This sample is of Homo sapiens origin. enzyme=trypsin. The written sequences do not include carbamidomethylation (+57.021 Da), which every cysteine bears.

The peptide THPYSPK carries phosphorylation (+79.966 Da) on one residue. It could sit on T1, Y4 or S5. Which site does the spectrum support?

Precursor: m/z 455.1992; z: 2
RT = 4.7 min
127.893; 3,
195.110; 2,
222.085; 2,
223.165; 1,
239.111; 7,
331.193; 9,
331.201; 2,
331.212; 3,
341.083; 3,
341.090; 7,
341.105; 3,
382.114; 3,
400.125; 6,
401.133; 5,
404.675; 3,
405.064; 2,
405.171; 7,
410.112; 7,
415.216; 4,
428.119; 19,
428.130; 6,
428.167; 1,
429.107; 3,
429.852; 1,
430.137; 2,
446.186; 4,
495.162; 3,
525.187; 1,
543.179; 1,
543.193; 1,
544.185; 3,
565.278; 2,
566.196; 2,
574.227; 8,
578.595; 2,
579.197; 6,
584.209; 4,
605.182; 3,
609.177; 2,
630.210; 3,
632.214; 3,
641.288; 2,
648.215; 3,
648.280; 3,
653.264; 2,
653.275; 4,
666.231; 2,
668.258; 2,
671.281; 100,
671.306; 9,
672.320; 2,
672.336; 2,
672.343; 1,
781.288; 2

With the modification at Y4, the peptide reads THPY[Phospho]SPK. The ion evidence from y3 at 331.201 and b4 at 579.197 matches a modified Y4 and not a modification on S5. Ion(s) b2 at 239.111, y4 at 574.227 and y5 at 671.281: match for Y4, no match for T1.

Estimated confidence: secure
Peak identities: y3 (331.20) | y4 (574.23) | y5 (671.28) | y6^2 (404.68) | b2 (239.11) | b4 (579.20) | b5 (666.23) | y5-H2O (653.26) | b5-H2O (648.22) | parent-H2O^2 (446.19) | int PY[Phospho] (341.09) | int PY[Phospho]S-H2O (410.11) | int PY[Phospho]S (428.12)